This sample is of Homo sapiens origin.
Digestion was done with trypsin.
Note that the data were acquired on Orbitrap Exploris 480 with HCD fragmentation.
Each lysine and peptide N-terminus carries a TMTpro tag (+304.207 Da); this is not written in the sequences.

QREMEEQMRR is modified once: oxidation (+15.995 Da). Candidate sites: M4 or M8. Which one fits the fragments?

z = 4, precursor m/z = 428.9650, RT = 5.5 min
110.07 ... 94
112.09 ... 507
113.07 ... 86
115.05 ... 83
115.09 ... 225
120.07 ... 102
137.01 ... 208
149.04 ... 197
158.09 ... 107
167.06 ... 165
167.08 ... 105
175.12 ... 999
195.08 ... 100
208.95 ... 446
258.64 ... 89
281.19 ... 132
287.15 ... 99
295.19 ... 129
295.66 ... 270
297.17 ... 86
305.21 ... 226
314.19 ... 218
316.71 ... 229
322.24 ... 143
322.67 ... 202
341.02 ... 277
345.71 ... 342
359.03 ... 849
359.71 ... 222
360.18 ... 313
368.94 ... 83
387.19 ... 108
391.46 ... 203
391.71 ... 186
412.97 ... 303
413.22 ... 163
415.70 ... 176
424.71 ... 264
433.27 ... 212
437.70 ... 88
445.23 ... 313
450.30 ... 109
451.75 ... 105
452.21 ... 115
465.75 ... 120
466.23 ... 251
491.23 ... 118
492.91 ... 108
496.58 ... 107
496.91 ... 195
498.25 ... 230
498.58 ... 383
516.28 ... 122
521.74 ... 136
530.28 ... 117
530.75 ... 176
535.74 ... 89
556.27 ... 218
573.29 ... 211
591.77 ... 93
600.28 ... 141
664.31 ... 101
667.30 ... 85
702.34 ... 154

QREM(+15.99)EEQMRR, with M4 as the site. Putting the modification on M4 matches y4(2+) at 295.66 and y5(2+) at 360.18; putting it on M8 does not.

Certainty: 99%
Peak annotations:
* 175.12 = y1
* 295.66 = y4(2+)
* 360.18 = y5(2+)
* 424.71 = y6(2+)
* 433.27 = b1
* 295.19 = b2(2+)
* 359.71 = b3(2+)
* 158.09 = y1-NH3
* 314.19 = y2-NH3
* 445.23 = y3-NH3
* 573.29 = y4-NH3
* 287.15 = y4-NH3(2+)
* 702.34 = y5-NH3
* 415.70 = y6-H2O(2+)
* 412.97 = parent-CH4SO(4+)
* 112.09 = immonium R-NH3
* 305.21 = cleaved tag
* 413.22 = parent-CH4SO(4+) M+1